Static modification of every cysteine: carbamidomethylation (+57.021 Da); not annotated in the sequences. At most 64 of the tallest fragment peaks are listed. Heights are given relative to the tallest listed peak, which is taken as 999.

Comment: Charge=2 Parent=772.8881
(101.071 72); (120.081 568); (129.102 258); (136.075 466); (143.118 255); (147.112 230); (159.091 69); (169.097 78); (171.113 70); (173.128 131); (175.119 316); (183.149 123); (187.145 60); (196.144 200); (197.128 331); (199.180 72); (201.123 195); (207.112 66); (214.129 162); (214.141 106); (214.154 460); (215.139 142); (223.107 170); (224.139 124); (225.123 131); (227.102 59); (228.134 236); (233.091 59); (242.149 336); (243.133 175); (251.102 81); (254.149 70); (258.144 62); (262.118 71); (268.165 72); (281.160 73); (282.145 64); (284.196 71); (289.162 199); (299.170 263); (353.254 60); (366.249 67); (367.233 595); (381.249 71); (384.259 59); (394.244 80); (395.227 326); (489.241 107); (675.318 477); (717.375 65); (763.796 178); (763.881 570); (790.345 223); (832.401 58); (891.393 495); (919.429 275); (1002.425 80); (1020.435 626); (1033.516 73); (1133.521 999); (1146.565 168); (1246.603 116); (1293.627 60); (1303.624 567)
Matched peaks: 175.119 y1 +R, 289.162 y2 +N, 489.241 y4 +AE, 675.318 y5 +W, 790.345 y6 +D, 891.393 y7 +T, 1020.435 y8 +E, 1133.521 y9 +L, 1246.603 y10 +I, 1303.624 y11 +G, 242.149 b2 +QL, 299.170 b3 +G, 1002.425 y8-H2O, 224.139 b2-H2O, 225.123 b2-NH3, 281.160 b3-H2O, 282.145 b3-NH3, 394.244 b4-H2O, 395.227 b4-NH3, 101.071 a1, 214.154 a2, 763.881 precursor-H2O++, 143.118 int. LG-CO, 171.113 int. LG, 215.139 int. LE-CO, 243.133 int. LE, 284.196 int. LGI, 159.091 imm(W)
Potential peptides:
1. QLGILETDWAENR [99%]
Modified residues: none | Formula: C67H105N19O23 | Explained intensity: 57% | Bond coverage: 10 of 12 | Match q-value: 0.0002 | Precursor neutral mass: 1543.762 Da | Order taken from the database: Q1-L2, A10-E11
Likely also present: YSFNLSDAADAIEK, 2+, precursor 772.37. Ions: 147.112 y1, 251.102 b2, 717.375 y7, 832.401 y8, 919.429 y9, 1146.565 y11, 1293.627 y12

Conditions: Cleaved with trypsin. For these measurements the instrument was Q Exactive HF.